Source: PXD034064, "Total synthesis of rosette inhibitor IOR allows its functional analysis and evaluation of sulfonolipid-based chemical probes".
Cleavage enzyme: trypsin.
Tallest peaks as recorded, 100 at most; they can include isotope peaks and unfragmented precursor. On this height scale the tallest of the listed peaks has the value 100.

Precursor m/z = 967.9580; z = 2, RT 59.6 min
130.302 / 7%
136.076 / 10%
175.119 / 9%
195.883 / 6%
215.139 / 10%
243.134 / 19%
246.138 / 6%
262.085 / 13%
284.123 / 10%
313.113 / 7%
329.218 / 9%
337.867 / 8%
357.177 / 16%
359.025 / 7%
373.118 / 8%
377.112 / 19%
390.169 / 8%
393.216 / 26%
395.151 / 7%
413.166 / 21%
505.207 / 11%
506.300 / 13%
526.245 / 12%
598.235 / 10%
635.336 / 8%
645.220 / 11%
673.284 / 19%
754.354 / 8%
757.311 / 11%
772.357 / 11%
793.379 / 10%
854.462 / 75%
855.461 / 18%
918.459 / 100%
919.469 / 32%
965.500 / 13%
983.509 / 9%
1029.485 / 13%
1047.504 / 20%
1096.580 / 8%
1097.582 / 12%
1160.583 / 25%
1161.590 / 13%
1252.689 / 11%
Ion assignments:
- y3, 393.216
- y4, 506.300
- y5, 635.336
- y8, 918.459
- y9, 1047.504
- y10, 1160.583
- b2, 243.134
- b3, 357.177
- y3-CH4SO, 329.218
- y8-CH4SO, 854.462
- y9-CH4SO, 983.509
- y9-H2O, 1029.485
- y10-CH4SO, 1096.580
- b7-H2O, 757.311
- a2, 215.139
- internal-NM(+15.99), 262.085
- internal-EPG, 284.123
- internal-NM(+15.99)D, 377.112
- internal-EIM(+15.99), 390.169
- internal-EPGE, 413.166
- internal-PGEEIM(+15.99), 673.284
- y8-CH4SO iso1, 855.461
- y8 iso1, 919.469
- y10 iso1, 1161.590
Peptide call: LENM(+15.99)DGVLEPGEEIM(+15.99)VK, very high, 99%
Modified residues: oxidation on M4 and oxidation on M15; Molecular formula: C81H135N19O31S2; Monoisotopic mass: 1933.9013 Da; Precursor mass error: +0.1 ppm; Matched intensity: 74%; Cleavages seen: 8 of 16; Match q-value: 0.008; Protein: Polyribonucleotide nucleotidyltransferase (pnp, A0A918UKU3); Position in protein: 668-684; Species: Echinicola pacifica; Residues the ladder does not order: L1-E2, M4-V7, P10-E12, M15-K17